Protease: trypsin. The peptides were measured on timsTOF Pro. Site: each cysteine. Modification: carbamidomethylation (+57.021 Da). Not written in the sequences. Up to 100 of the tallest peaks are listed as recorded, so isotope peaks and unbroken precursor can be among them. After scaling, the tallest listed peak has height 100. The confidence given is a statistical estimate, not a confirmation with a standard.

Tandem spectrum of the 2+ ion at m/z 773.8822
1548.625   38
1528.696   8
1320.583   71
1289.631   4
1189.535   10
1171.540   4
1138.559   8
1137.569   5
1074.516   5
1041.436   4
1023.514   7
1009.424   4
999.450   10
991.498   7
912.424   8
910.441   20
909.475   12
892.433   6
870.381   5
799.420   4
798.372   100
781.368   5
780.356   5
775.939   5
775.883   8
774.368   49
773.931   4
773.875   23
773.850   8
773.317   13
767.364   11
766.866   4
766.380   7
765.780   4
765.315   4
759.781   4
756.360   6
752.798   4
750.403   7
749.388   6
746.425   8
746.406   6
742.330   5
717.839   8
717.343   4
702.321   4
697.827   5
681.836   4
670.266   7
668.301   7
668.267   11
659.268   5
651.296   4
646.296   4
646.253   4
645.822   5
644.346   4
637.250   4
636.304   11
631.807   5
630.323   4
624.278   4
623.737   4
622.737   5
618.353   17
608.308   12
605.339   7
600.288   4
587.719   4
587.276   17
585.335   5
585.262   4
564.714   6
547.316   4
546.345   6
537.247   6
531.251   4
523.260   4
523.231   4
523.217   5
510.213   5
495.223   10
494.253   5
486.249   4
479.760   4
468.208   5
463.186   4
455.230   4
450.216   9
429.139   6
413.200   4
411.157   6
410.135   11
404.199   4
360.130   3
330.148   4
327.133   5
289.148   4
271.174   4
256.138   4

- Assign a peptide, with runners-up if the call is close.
  * LIMDYIPNHTSDK 99%

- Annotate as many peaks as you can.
  410.135 is int MDY; 450.216 is y4; 455.230 is b4-H2O; 523.217 is int IMDY; 587.276 is y5; 608.308 is a5; 636.304 is b5; 717.343 is y12^2; 749.388 is b6; 773.875 is precursor^2; 780.356 is y7-H2O; 798.372 is y7; 1074.516 is y9; 1171.540 is y10-H2O; 1189.535 is y10; 1320.583 is y11

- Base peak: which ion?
  What appears at m/z 798.372 is y7, namely the last 7 residues (PNHTSDK), charge 1+.

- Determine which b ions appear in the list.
  b5 and b6.

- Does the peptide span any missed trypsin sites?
  None.